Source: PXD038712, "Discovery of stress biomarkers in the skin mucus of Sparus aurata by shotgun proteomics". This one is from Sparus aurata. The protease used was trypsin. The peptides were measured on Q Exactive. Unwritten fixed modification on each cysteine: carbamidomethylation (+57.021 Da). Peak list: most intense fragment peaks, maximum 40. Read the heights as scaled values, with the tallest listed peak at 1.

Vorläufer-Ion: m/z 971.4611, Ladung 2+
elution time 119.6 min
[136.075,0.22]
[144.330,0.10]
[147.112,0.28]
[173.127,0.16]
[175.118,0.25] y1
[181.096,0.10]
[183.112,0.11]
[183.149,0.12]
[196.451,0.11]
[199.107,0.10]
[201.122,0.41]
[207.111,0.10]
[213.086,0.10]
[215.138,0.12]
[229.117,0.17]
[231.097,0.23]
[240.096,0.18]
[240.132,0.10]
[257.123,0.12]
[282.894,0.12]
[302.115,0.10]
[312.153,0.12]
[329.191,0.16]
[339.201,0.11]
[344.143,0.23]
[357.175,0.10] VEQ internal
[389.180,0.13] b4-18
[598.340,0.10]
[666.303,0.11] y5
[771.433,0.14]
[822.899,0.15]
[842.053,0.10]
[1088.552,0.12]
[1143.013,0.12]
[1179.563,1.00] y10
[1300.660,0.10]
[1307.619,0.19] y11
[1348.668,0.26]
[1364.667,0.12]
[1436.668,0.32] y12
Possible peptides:
- FTASVEQPMTALTVCMR | 0.90
Chemical formula: C82H136N22O26S3
Monoisotopic mass: 1940.9158 Da
Cleavages seen: 5 of 16
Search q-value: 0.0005
Order not fixed by the main ion series: F1-V5, P8-L12, T13-M16